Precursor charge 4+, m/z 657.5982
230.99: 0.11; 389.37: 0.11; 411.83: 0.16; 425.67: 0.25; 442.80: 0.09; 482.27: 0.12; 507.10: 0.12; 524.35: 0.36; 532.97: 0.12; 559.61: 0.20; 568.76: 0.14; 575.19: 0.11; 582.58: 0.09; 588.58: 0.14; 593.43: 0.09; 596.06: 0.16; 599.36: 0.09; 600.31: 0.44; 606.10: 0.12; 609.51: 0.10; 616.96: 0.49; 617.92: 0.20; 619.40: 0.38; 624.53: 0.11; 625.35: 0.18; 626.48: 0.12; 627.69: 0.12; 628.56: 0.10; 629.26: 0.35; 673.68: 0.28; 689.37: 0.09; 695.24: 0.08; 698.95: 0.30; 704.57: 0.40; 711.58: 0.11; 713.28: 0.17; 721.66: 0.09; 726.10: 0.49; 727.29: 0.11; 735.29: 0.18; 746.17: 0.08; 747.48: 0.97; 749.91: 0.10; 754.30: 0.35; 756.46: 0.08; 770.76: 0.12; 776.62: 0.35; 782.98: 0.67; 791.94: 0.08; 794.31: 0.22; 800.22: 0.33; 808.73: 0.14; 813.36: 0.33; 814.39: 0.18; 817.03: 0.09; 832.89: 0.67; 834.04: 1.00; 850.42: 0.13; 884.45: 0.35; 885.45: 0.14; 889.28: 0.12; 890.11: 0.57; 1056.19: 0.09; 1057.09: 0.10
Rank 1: DDASKPVHLTAFLGYKAGMTHIVR
Confidence: 99%
Also possible: n/a
Molecular formula: C118H187N33O33S
Matched intensity: 32%
Bonds covered: 14 of 23
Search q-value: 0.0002
Observed mass: 2626.364 Da
Stretches of unproven order: A3-K5, P6-V7, A11-F12, G14-Y15, H21-R24
Annotation: 230.99 = b2, 425.67 = b8²⁺, 442.80 = y8²⁺, 482.27 = b9²⁺, 524.35 = y4, 532.97 = b10²⁺, 616.96 = y11²⁺, 625.35 = y5, 673.68 = y12²⁺, 695.24 = b7-H2O, 704.57 = y19³⁺, 713.28 = b7, 756.46 = y6, 808.73 = b15²⁺, 813.36 = y7, 814.39 = y7+i, 832.89 = y15²⁺, 850.42 = b8, 884.45 = y8, 885.45 = y8+i, 1056.19 = y19²⁺

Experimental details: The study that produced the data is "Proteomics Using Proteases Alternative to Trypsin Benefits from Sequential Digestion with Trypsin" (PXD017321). Sample: Schizosaccharomyces pombe OY26. Conditions of this sample: strain: oy26; material: whole cell lysate; extract: in-gel digest with AspN. The protease here was Asp-N. The mass spectrometer used was LTQ Orbitrap Elite, with CID as the fragmentation method. Fragments were measured at unit resolution, so match them within 0.5 m/z.